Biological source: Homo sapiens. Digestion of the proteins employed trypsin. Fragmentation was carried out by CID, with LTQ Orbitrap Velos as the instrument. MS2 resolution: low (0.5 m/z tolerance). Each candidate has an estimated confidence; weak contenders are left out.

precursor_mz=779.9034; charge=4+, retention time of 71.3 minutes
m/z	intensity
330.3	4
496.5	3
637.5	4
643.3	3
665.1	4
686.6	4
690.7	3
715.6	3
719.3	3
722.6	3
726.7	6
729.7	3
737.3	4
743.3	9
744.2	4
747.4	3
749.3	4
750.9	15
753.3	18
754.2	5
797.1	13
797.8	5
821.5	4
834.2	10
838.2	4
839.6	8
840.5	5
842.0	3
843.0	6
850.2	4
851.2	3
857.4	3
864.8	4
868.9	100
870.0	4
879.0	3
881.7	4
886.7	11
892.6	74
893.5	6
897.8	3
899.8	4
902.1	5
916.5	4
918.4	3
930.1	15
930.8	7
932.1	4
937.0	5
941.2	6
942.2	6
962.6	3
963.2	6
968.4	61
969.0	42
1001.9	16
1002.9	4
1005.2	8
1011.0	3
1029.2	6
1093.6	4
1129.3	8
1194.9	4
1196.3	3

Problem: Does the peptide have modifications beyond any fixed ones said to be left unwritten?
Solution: No, none.

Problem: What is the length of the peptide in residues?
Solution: The peptide is 27 residues long.

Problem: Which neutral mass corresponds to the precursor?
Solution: 3115.584 Da, which is the difference m/z − 1.00728 multiplied by 4.

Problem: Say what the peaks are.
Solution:
- y14++, 843.0
- y17++ +MQL, 1029.2
- y18++ +E, 1093.6
- y19++ +A, 1129.3
- y19+++, 753.3
- y20+++ +M, 797.1
- y21+++ +Q, 839.6
- y22+++ +S, 868.9
- y23+++ +A, 892.6
- y24+++ +L, 930.1
- y25+++ +D, 968.4
- y26+++ +T, 1001.9
- b3 +LTD, 330.3
- y14-H2O++, 834.2
- b14-H2O++ or y12++, 743.3

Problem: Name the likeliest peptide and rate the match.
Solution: LTDLASQMAEMQLAELRAEIKHFVSER
Match confidence: near certain

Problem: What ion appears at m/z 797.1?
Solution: The ion observed at m/z 797.1 is y20+++. It represents the last 20 residues (MAEMQLAELRAEIKHFVSER), charge 3+.

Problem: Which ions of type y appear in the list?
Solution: y14, y17, y18, y19, y20, y21, y22, y23, y24, y25 and y26.

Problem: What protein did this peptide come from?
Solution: SPATS2-like protein (SPATS2L, Q9NUQ6), residues 299 to 325.

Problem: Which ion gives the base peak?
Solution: The peak at m/z 868.9 comes from y22+++, that is, the last 22 residues (SQMAEMQLAELRAEIKHFVSER), charge 3+.